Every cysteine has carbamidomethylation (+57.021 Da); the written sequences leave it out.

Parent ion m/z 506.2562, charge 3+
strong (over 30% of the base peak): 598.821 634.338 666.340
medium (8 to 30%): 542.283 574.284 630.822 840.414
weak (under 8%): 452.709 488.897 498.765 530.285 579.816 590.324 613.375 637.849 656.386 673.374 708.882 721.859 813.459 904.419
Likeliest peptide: GQAISRPPAWM[Oxidation]MR - low; GQAISRPPAWMM[Oxidation]R - very low
Positional isomers that this scan does not fully resolve.
Fragment assignments under the best match:
  452.71 y7^2
  542.28 y9-64^2
  574.28 y9^2
  598.82 y10-64^2
  630.82 y10^2
  634.34 y11-64^2
  666.34 y11^2
  721.86 y12-17^2
  840.41 y7-64
  904.42 y7

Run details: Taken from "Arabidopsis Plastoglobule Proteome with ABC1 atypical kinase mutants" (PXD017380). The sample under study is from Arabidopsis thaliana. Experimental condition: strain: Col-0; time: 2.5 weeks growth; medium: soil, 16 hour photoperiod. Proteins were digested with trypsin. Mass spectrometer used: Q Exactive.